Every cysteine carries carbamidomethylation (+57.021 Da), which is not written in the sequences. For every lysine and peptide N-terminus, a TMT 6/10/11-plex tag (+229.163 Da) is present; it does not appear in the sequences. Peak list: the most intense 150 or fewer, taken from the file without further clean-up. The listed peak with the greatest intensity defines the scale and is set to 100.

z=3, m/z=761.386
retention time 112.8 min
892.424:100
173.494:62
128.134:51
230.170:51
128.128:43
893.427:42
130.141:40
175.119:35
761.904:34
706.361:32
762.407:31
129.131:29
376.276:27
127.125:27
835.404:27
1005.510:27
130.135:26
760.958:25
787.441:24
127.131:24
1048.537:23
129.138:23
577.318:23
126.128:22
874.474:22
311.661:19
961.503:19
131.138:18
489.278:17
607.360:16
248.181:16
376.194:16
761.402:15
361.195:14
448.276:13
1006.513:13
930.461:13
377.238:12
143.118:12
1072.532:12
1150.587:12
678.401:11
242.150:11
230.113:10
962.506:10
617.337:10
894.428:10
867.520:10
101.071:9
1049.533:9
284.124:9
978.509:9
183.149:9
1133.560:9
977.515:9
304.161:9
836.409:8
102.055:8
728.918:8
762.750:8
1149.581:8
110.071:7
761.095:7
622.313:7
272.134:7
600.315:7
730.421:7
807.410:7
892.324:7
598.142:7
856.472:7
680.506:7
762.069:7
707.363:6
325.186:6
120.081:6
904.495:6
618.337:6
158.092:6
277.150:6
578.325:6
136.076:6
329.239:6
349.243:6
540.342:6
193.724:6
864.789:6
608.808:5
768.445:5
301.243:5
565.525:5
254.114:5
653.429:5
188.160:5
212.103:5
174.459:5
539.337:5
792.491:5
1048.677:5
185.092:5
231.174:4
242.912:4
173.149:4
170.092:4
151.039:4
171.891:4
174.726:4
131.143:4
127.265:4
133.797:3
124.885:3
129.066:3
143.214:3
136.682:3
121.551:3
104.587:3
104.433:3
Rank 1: FAEEEGLQTSSSGLQLSNR
ID confidence: secure
Modified residues: only the fixed ones | Elemental formula: C93[13C]4H157N26[15N]O36 | Calculated monoisotopic mass: 2281.1389 Da | Intensity explained: 62% | Bond coverage: 17 of 18 | Termini: one end was not made by the enzyme
Peak labels: 175.12: y1 +R, 376.19: y3 +SN, 489.28: y4 +L, 617.34: y5 +Q, 730.42: y6 +L, 787.44: y7 +G, 874.47: y8 +S, 961.50: y9 +S, 1048.54: y10 +S, 1149.58: y11 +T, 377.24: b1 +F, 448.28: b2 +A, 577.32: b3 +E, 706.36: b4 +E, 835.40: b5 +E, 892.42: b6 +G, 1005.51: b7 +L, 1133.56: b8 +Q, 158.09: y1-NH3, 272.13: y2-NH3, 600.32: y5-NH3, 349.24: a1, 807.41: a5, 977.52: a7, 212.10: internal QT-H2O, 230.11: internal QT, 242.15: internal LQ, 101.07: Q immonium, 102.06: E immonium, 120.08: F immonium, 230.17: whole tag, 126.13: reporter, 127.13: reporter, 127.13: reporter, 128.13: reporter, 128.13: reporter, 129.13: reporter, 129.14: reporter, 130.14: reporter, 130.14: reporter, 131.14: reporter, 131.14: reporter, 231.17: whole tag iso1, 578.33: b3 iso1, 618.34: y5 iso1, 707.36: b4 iso1, 836.41: b5 iso1, 893.43: b6 iso1, 894.43: b6 iso2, 962.51: y9 iso1, 1006.51: b7 iso1, 1049.53: y10 iso1

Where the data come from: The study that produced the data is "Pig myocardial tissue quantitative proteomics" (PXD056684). Sample organism: Sus scrofa domesticus. Experimental condition: strain: Large White; material: myocardial tissue. Digestion of the proteins employed trypsin. MS2 spectra: HCD, acquired on Orbitrap Fusion.